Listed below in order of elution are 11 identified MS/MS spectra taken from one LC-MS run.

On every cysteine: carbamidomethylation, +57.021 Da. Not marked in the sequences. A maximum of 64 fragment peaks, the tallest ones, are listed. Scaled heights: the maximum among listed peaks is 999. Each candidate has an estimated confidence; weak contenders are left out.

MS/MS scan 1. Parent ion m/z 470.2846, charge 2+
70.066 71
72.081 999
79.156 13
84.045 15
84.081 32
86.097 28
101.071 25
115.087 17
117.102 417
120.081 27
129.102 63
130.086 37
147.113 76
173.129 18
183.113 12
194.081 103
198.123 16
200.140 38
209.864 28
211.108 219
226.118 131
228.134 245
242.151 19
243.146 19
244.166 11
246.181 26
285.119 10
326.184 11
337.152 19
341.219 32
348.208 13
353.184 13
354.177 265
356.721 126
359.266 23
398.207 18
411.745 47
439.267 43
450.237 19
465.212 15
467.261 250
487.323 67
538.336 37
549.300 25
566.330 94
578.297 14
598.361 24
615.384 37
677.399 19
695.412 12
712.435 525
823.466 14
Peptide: VQPQQLVK, 99%
Backbone bonds with an ion: 6 of 7
Fragment assignments:
* 70.066 = P immonium
* 72.081 = V immonium
* 84.045 = Q-17 immonium
* 84.081 = K-17 immonium
* 86.097 = L/I immonium
* 101.071 = Q immonium
* 129.102 = y1-18
* 130.086 = y1-17
* 147.113 = y1
* 198.123 = int QP-28
* 200.140 = a2
* 211.108 = b2-17
* 226.118 = int QP
* 228.134 = b2
* 242.151 = int QL
* 244.166 = y4(2+)
* 246.181 = y2
* 341.219 = int QLV
* 348.208 = y6-17(2+)
* 354.177 = int QPQ
* 356.721 = y6(2+)
* 359.266 = y3
* 467.261 = int PQQL
* 487.323 = y4
* 566.330 = int PQQLV
* 598.361 = y5-17
* 615.384 = y5
* 695.412 = y6-17
* 712.435 = y6
* 823.466 = y7-17

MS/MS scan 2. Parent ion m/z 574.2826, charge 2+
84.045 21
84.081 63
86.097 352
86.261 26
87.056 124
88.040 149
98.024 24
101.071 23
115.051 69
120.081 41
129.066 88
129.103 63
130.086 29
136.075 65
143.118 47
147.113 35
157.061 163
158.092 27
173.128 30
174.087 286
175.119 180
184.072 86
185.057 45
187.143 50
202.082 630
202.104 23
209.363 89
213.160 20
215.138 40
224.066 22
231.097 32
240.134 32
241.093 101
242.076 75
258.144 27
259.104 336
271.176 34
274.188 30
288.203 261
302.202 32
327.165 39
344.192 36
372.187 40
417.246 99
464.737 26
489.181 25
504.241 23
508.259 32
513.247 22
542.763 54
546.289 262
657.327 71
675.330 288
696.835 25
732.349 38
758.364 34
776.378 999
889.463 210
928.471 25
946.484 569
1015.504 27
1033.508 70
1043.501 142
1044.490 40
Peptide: NSGLTEEEIR, 99%
Backbone bonds with an ion: 9 of 9
Fragment assignments:
* 84.045 = E-18 immonium
* 86.097 = L/I immonium
* 87.056 = a1
* 158.092 = y1-17
* 174.087 = a2
* 175.119 = y1
* 184.072 = b2-18
* 185.057 = b2-17
* 187.143 = int LT-28
* 202.082 = b2
* 215.138 = int LT
* 231.097 = int TE
* 240.134 = int SGL-18
* 241.093 = b3-18
* 242.076 = b3-17
* 258.144 = int SGL
* 259.104 = b3
* 271.176 = y2-17
* 288.203 = y2
* 344.192 = a4
* 372.187 = b4
* 417.246 = y3
* 464.737 = y8-18(2+)
* 489.181 = int TEEE
* 508.259 = y9-18(2+)
* 546.289 = y4
* 675.330 = y5
* 758.364 = y6-18
* 776.378 = y6
* 889.463 = y7
* 928.471 = y8-18
* 946.484 = y8
* 1015.504 = y9-18
* 1033.508 = y9

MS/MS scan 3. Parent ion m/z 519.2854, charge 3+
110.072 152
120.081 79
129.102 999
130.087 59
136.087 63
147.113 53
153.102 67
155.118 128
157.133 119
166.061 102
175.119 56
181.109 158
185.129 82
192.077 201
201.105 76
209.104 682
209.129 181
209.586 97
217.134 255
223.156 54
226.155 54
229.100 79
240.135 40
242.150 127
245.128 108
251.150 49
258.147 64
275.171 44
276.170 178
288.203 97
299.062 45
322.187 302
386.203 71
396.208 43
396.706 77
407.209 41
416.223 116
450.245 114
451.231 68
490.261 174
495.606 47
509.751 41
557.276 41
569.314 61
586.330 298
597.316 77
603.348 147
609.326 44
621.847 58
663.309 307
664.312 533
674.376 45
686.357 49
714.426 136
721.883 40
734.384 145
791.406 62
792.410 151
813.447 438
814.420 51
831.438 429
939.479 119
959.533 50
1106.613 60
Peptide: AHIQFKPMLSQQK, 99%
Backbone bonds with an ion: 11 of 12
Fragment assignments:
* 110.072 = H immonium
* 120.081 = F immonium
* 129.102 = y1-18
* 130.087 = y1-17
* 147.113 = y1
* 181.109 = a2
* 209.104 = b2
* 258.147 = y2-17
* 275.171 = y2
* 322.187 = b3
* 386.203 = y3-17
* 416.223 = y7(2+)
* 450.245 = b4
* 490.261 = y4
* 495.606 = y12(3+)
* 557.276 = int PMLSQ
* 597.316 = b5
* 603.348 = y5
* 609.326 = y10-17(2+)
* 674.376 = y11(2+)
* 734.384 = y6
* 814.420 = y7-17
* 831.438 = y7
* 959.533 = y8
* 1106.613 = y9

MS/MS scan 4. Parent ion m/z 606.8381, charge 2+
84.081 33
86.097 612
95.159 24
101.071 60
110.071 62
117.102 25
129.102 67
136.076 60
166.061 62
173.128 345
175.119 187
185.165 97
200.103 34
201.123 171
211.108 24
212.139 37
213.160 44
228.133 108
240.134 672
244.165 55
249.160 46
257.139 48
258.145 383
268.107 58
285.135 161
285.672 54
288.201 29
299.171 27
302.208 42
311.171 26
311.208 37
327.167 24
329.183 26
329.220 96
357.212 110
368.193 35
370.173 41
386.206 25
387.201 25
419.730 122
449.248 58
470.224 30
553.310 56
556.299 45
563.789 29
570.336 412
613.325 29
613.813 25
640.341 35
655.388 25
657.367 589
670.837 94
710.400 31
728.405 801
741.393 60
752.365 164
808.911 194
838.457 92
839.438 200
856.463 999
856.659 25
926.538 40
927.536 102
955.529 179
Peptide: GSLVQASPANLR, 99%
Backbone bonds with an ion: 7 of 11
Fragment assignments:
* 86.097 = L/I immonium
* 101.071 = Q immonium
* 173.128 = int SL-28
* 175.119 = y1
* 185.165 = int LV-28
* 200.103 = int QA
* 201.123 = int SL
* 213.160 = int LV
* 228.133 = int VQ
* 240.134 = b3-18
* 258.145 = b3
* 288.201 = y2
* 299.171 = int VQA
* 327.167 = int ASPA
* 329.220 = a4
* 357.212 = b4
* 370.173 = int SPAN
* 386.206 = int VQAS
* 419.730 = y8-18(2+)
* 553.310 = y5-17
* 570.336 = y5
* 640.341 = y6-17
* 657.367 = y6
* 710.400 = y7-18
* 728.405 = y7
* 838.457 = y8-18
* 839.438 = y8-17
* 856.463 = y8
* 955.529 = y9

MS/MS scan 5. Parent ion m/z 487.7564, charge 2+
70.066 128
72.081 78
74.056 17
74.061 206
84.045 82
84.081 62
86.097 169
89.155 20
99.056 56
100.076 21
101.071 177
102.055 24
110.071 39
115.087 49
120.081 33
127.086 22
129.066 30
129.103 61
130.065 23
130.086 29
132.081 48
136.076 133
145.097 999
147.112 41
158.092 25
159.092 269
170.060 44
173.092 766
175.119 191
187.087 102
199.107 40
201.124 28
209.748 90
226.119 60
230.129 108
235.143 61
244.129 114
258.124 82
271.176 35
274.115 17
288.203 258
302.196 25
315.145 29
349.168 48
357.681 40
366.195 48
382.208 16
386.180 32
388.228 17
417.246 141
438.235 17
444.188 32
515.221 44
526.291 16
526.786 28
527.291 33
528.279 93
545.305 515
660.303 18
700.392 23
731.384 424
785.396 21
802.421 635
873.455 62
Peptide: TAAWQEIR, 99%
Backbone bonds with an ion: 7 of 7
Fragment assignments:
* 74.061 = a1
* 84.045 = E-18 immonium
* 86.097 = L/I immonium
* 101.071 = Q immonium
* 102.055 = E immonium
* 145.097 = a2
* 158.092 = y1-17
* 159.092 = W immonium
* 173.092 = b2
* 175.119 = y1
* 226.119 = b3-18
* 230.129 = int AW-28
* 244.129 = b3
* 258.124 = int AW
* 271.176 = y2-17
* 288.203 = y2
* 315.145 = int WQ
* 357.681 = y5-17(2+)
* 366.195 = y5(2+)
* 386.180 = int AWQ
* 417.246 = y3
* 444.188 = int WQE
* 515.221 = int AWQE
* 527.291 = y4-18
* 528.279 = y4-17
* 545.305 = y4
* 731.384 = y5
* 785.396 = y6-17
* 802.421 = y6
* 873.455 = y7

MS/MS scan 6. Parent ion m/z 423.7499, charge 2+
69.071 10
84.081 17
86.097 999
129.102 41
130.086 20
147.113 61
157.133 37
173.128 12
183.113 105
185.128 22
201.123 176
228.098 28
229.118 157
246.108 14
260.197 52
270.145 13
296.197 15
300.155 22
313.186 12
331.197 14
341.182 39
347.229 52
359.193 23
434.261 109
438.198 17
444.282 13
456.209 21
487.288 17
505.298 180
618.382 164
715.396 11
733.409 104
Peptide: LDIASSLK, 99%
Backbone bonds with an ion: 7 of 7
Fragment assignments:
* 84.081 = K-17 immonium
* 86.097 = L/I immonium
* 129.102 = y1-18
* 130.086 = y1-17
* 147.113 = y1
* 157.133 = int IA-28
* 185.128 = int IA
* 201.123 = a2
* 228.098 = int ASS-18
* 229.118 = b2
* 246.108 = int ASS
* 260.197 = y2
* 300.155 = int DIA
* 347.229 = y3
* 359.193 = int IASS
* 434.261 = y4
* 487.288 = y5-18
* 505.298 = y5
* 618.382 = y6
* 715.396 = y7-18
* 733.409 = y7

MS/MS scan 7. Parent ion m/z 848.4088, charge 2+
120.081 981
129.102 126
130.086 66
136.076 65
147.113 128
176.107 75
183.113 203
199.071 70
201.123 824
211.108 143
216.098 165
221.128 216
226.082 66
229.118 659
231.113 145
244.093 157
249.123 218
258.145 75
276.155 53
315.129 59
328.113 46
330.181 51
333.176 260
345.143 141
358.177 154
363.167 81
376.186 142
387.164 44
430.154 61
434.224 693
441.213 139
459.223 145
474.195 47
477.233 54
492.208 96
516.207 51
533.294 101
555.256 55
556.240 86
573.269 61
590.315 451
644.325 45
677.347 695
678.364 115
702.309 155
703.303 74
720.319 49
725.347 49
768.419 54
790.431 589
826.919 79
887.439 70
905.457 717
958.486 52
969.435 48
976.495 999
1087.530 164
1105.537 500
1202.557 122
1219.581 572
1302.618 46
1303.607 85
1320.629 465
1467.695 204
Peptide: EVFTNEADLSGVTGEK, 99%
Backbone bonds with an ion: 14 of 15
Fragment assignments:
* 120.081 = F immonium
* 129.102 = y1-18
* 130.086 = y1-17
* 147.113 = y1
* 201.123 = a2
* 211.108 = b2-18
* 216.098 = int TN
* 221.128 = int FT-28
* 226.082 = int NE-18
* 229.118 = b2
* 231.113 = int FT-18
* 244.093 = int NE
* 249.123 = int FT
* 258.145 = y2-18
* 276.155 = y2
* 315.129 = int NEA
* 333.176 = y3
* 345.143 = int TNE
* 358.177 = b3-18
* 363.167 = int FTN
* 376.186 = b3
* 430.154 = int NEAD
* 434.224 = y4
* 459.223 = b4-18
* 477.233 = b4
* 492.208 = int FTNE
* 533.294 = y5
* 573.269 = b5-18
* 590.315 = y6
* 677.347 = y7
* 702.309 = b6-18
* 720.319 = b6
* 725.347 = y14-18(2+)
* 790.431 = y8
* 887.439 = y9-18
* 905.457 = y9
* 958.486 = y10-18
* 976.495 = y10
* 1087.530 = y11-18
* 1105.537 = y11
* 1202.557 = y12-17
* 1219.581 = y12
* 1302.618 = y13-18
* 1303.607 = y13-17
* 1320.629 = y13
* 1467.695 = y14

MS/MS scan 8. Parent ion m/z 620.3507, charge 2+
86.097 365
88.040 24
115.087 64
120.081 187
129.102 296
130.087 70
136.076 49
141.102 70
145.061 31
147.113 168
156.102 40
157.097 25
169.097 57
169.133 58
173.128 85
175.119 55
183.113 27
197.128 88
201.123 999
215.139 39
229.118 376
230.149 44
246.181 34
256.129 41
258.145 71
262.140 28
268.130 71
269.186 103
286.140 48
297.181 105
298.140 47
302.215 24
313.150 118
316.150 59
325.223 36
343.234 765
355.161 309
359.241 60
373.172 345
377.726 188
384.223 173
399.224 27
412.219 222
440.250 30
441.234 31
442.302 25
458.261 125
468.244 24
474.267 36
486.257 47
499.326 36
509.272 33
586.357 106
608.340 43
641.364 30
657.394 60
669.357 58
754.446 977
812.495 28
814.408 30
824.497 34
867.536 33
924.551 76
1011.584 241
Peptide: DISGLPASGVPVK, 99%
Backbone bonds with an ion: 11 of 12
Fragment assignments:
* 86.097 = L/I immonium
* 88.040 = a1
* 129.102 = y1-18
* 130.087 = y1-17
* 141.102 = int PA-28
* 145.061 = int SG
* 147.113 = y1
* 157.097 = int GV
* 169.097 = int PA
* 169.133 = int VP-28
* 197.128 = int VP
* 201.123 = a2
* 229.118 = b2
* 246.181 = y2
* 256.129 = int PAS
* 258.145 = int ISG
* 298.140 = b3-18
* 313.150 = int PASG
* 316.150 = b3
* 325.223 = y3-18
* 343.234 = y3
* 355.161 = b4-18
* 373.172 = b4
* 377.726 = y8(2+)
* 412.219 = int PASGV
* 442.302 = y4
* 458.261 = a5
* 468.244 = b5-18
* 486.257 = b5
* 499.326 = y5
* 509.272 = int PASGVP
* 586.357 = y6
* 657.394 = y7
* 754.446 = y8
* 867.536 = y9
* 924.551 = y10
* 1011.584 = y11

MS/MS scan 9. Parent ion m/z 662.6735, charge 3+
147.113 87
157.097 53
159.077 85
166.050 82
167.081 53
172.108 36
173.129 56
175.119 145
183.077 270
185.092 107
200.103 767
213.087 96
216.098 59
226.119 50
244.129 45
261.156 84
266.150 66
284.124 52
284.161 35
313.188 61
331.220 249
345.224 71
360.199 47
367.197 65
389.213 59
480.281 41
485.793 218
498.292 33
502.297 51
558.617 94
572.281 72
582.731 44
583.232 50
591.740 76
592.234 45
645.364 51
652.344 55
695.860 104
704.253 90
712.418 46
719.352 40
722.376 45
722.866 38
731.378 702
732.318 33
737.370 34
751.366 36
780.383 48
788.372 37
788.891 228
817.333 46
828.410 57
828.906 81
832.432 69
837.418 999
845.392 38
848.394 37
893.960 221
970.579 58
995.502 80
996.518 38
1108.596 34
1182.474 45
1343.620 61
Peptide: AQLPDASSMDLQGLIDRR, 99%
Backbone bonds with an ion: 9 of 17
Fragment assignments:
* 159.077 = int AS
* 172.108 = a2
* 175.119 = y1
* 183.077 = b2-17
* 185.092 = int PD-28
* 200.103 = b2
* 213.087 = int PD
* 284.124 = int PDA
* 313.188 = b3
* 331.220 = y2
* 485.793 = y8(2+)
* 558.617 = y15(3+)
* 652.344 = y11(2+)
* 695.860 = y12(2+)
* 722.376 = y13-18(2+)
* 722.866 = y13-17(2+)
* 731.378 = y13(2+)
* 780.383 = y14-17(2+)
* 788.891 = y14(2+)
* 828.410 = y15-18(2+)
* 828.906 = y15-17(2+)
* 837.418 = y15(2+)
* 893.960 = y16(2+)
* 970.579 = y8

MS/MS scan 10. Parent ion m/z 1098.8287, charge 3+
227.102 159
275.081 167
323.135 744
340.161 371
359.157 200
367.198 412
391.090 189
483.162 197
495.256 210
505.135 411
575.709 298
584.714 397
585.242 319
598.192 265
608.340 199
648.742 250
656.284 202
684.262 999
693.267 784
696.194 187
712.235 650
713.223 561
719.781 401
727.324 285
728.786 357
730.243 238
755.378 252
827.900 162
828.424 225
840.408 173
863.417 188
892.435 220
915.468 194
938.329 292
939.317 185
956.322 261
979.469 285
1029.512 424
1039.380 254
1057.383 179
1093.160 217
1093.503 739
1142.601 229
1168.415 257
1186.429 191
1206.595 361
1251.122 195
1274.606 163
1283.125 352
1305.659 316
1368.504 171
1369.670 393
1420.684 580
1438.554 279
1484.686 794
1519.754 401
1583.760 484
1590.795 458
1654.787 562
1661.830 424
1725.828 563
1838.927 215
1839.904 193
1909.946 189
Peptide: QPNCDDPETEQAALAAVDYINSHM[Oxidation]LQGYK, 99%
Backbone bonds with an ion: 19 of 28
Fragment assignments:
* 227.102 = int PE
* 275.081 = int NC
* 323.135 = b3-17
* 340.161 = b3
* 359.157 = int TEQ
* 367.198 = y3
* 391.090 = int CDD
* 483.162 = b4-17
* 495.256 = y4
* 505.135 = int NCDD
* 598.192 = b5-17
* 608.340 = y5
* 712.235 = b6-18
* 713.223 = b6-17
* 730.243 = b6
* 755.378 = y6
* 827.900 = y14(2+)
* 863.417 = y15(2+)
* 892.435 = y7
* 915.468 = y8-64
* 938.329 = b8-18
* 939.317 = b8-17
* 979.469 = y8
* 1029.512 = y9-64
* 1039.380 = b9-18
* 1057.383 = b9
* 1093.160 = precursor-17(3+)
* 1093.503 = y9
* 1142.601 = y10-64
* 1168.415 = b10-18
* 1186.429 = b10
* 1206.595 = y10
* 1251.122 = y23-64(2+)
* 1274.606 = y23-17(2+)
* 1283.125 = y23(2+)
* 1305.659 = y11-64
* 1368.504 = b12-17
* 1369.670 = y11
* 1420.684 = y12-64
* 1438.554 = b13-18
* 1484.686 = y12
* 1519.754 = y13-64
* 1583.760 = y13
* 1590.795 = y14-64
* 1654.787 = y14
* 1661.830 = y15-64
* 1725.828 = y15
* 1838.927 = y16
* 1909.946 = y17

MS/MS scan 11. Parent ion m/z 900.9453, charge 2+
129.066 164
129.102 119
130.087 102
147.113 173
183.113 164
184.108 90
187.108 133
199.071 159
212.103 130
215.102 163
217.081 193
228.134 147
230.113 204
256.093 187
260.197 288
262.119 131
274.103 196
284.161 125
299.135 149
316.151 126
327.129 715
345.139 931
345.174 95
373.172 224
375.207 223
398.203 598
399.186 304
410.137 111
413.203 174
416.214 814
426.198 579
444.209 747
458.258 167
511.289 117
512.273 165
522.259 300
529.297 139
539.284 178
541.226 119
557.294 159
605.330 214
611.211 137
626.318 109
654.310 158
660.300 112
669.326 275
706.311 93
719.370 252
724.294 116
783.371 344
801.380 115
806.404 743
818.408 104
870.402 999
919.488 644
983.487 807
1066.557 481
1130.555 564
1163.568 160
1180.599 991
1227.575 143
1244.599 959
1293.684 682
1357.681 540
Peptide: AGTDVINFLSNFM[Oxidation]DLK, 99%
Backbone bonds with an ion: 13 of 15
Fragment assignments:
* 129.066 = b2
* 129.102 = y1-18
* 130.087 = y1-17
* 147.113 = y1
* 187.108 = int DV-28
* 199.071 = int TD-18
* 212.103 = b3-18
* 215.102 = int DV
* 217.081 = int TD
* 228.134 = int IN
* 230.113 = b3
* 256.093 = int GTD-18
* 260.197 = y2
* 262.119 = int NF
* 274.103 = int GTD
* 316.151 = int TDV
* 327.129 = b4-18
* 345.139 = b4
* 373.172 = int GTDV
* 410.137 = int FM[Oxidation]D
* 416.214 = a5
* 426.198 = b5-18
* 444.209 = b5
* 458.258 = y4-64
* 522.259 = y4
* 529.297 = a6
* 539.284 = b6-18
* 557.294 = b6
* 605.330 = y5-64
* 654.310 = b7-17
* 669.326 = y5
* 719.370 = y6-64
* 783.371 = y6
* 801.380 = b8-17
* 806.404 = y7-64
* 818.408 = b8
* 870.402 = y7
* 919.488 = y8-64
* 983.487 = y8
* 1066.557 = y9-64
* 1130.555 = y9
* 1180.599 = y10-64
* 1227.575 = y10-17
* 1244.599 = y10
* 1293.684 = y11-64
* 1357.681 = y11

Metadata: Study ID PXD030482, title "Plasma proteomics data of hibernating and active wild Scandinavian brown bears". The sample comes from Ursus arctos arctos. Recorded for this sample: material: blood plasma (EDTA); extract: 50K MWCO filter permeate. Protease for the digest: trypsin. For these measurements the instrument was Q Exactive HF and fragmentation was done by HCD.